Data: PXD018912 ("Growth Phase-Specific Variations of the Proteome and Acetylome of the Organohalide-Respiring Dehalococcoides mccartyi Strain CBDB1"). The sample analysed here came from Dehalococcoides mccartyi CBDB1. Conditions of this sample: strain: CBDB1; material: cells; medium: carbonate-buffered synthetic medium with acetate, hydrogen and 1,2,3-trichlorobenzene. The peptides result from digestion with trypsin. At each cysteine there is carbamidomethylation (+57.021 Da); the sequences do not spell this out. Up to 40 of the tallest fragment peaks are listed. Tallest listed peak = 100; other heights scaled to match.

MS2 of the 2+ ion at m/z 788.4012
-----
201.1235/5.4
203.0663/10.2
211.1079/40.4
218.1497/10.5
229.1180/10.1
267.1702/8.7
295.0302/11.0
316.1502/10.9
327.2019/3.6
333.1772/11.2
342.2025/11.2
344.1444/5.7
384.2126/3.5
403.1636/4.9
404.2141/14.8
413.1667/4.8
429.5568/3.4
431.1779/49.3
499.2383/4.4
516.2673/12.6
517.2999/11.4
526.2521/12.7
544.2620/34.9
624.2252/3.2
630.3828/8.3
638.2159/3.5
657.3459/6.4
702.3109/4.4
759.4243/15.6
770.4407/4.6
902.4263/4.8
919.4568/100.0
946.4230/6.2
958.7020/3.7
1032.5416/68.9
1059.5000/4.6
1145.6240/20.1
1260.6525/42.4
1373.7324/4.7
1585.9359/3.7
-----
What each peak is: 218.15 y2 +AK, 333.18 y3 +D, 404.21 y4 +A, 517.30 y5 +L, 630.38 y6 +L, 759.42 y7 +E, 919.46 y8 +C, 1032.54 y9 +I, 1145.62 y10 +L, 1260.65 y11 +D, 1373.73 y12 +I, 203.07 b2 +SD, 316.15 b3 +I, 431.18 b4 +D, 544.26 b5 +L, 657.35 b6 +I, 946.42 b8 +CE, 1059.50 b9 +L, 201.12 y2-NH3, 902.43 y8-NH3, 413.17 b4-H2O, 526.25 b5-H2O, 516.27 a5, 229.12 internal DI, 342.20 internal IDL, 344.14 internal DID, 403.16 internal ICE
First choice: SDIDLICELLADAK, 99%
Modified residues: only the fixed ones
Elemental formula: C67H114N16O25S
Calculated mass: 1574.7862 Da
Precursor error: +1.1 ppm
Matched intensity: 84%
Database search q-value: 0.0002
Protein: Uncharacterized protein (cbdbA982, A0A916KML8)
Precursor neutral mass: 1574.788 Da